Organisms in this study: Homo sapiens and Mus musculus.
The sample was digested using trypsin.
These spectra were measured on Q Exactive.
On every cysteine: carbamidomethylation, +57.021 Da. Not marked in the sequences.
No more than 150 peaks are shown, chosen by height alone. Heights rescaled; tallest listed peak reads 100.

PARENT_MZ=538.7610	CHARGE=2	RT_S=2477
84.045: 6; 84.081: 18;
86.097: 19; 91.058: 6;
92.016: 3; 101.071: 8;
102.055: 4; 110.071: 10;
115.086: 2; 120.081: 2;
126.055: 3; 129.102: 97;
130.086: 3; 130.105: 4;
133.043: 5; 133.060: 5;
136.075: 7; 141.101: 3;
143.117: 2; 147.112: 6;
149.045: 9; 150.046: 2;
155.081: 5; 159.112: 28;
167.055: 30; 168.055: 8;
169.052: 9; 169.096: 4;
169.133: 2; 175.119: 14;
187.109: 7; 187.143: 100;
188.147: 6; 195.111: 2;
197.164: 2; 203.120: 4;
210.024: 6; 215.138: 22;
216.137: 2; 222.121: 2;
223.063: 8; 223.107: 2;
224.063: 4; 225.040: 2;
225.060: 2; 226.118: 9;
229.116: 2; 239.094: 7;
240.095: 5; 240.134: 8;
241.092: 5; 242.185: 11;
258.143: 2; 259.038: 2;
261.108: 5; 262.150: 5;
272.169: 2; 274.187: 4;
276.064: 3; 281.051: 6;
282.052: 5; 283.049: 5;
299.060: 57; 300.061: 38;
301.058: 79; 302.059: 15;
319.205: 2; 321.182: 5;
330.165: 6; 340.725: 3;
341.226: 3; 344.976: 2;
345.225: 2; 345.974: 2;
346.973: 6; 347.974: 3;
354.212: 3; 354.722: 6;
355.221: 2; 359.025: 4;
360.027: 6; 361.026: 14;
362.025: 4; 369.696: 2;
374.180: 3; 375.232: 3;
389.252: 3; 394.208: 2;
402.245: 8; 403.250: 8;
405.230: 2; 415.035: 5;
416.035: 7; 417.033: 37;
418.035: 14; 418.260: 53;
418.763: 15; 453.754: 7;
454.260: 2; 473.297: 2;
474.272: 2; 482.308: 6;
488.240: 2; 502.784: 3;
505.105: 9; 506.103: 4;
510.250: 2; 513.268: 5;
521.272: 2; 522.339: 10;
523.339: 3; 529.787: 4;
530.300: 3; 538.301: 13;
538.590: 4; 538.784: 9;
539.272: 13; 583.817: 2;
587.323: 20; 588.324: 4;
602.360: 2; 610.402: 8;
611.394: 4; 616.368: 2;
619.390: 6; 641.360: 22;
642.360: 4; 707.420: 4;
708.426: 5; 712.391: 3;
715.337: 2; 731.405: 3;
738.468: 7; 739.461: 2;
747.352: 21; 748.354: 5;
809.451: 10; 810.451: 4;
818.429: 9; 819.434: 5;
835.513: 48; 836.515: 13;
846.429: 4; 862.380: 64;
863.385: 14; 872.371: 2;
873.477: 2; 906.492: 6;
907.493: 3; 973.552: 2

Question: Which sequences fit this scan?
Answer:
* TLDCGQGAVR (confident, 99%)

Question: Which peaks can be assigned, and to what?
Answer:
m/z 175.12: y1
m/z 274.19: y2
m/z 345.23: y3
m/z 402.25: y4
m/z 530.30: y5
m/z 587.32: y6
m/z 747.35: y7
m/z 374.18: y7^2+
m/z 862.38: y8
m/z 488.24: y9^2+
m/z 215.14: b2
m/z 330.17: b3
m/z 187.14: a2
m/z 84.05: imm. Q-NH3
m/z 86.10: imm. L/I
m/z 101.07: imm. Q
m/z 133.04: imm. C(cam)
m/z 188.15: a2 iso1
m/z 588.32: y6 iso1
m/z 748.35: y7 iso1
m/z 863.39: y8 iso1

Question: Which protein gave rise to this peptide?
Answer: WD repeat domain-containing protein 83 (WDR83, Q9BRX9, Homo sapiens), residues 20 to 29.

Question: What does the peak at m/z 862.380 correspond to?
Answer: Assignment for m/z 862.380: y8, i.e. the last 8 residues (DCGQGAVR), charge 1+.

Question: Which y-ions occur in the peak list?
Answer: y1, y2, y3, y4, y5, y6, y7, y8 and y9.